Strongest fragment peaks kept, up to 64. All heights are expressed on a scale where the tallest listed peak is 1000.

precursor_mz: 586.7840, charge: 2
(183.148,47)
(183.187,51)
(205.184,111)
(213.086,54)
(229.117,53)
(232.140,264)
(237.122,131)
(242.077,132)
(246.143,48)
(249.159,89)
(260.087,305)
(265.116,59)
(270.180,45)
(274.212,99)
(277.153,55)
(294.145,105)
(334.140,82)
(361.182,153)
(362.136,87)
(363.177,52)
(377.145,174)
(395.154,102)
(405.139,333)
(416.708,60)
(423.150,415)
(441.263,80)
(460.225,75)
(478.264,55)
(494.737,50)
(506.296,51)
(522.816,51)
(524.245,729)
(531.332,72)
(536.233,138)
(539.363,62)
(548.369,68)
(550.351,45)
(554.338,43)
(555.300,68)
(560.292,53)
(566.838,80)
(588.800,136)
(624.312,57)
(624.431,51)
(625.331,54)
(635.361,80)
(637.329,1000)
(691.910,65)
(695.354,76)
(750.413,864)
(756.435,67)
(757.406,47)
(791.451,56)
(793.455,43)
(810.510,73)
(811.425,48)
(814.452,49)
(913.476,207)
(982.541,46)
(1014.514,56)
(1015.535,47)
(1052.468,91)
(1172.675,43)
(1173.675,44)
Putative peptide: [Carbamyl]-DTYLLYEGR [near certain]
Modifications: carbamylation on the N-terminus; Chemical formula: C52H77N13O18; Calculated monoisotopic mass: 1171.5510 Da; Precursor error: +2.1 ppm; Bond coverage: 7 of 8; Species: Homo sapiens; Precursor neutral mass: 1171.553 Da
Identified fragments: y2 at 232.14; y3 at 361.18; y4 at 524.25; y5 at 637.33; y6 at 750.41; y7 at 913.48; y8 at 1014.51; b2 at 260.09; b3 at 423.15; b4 at 536.23; b2-H2O at 242.08; b3-H2O at 405.14; a3 at 395.15; int(TY-CO) at 237.12; int(YL-CO) at 249.16; int(TY) at 265.12; int(YL) at 277.15

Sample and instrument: Sample organism: Homo sapiens. The sample: strain: BT-474; material: cultured breast cancer cells; extract: full proteome, hydrophilic strong anion exchange fractionation; fraction: 20. Protease for the digest: trypsin. Method used for fragmentation: HCD.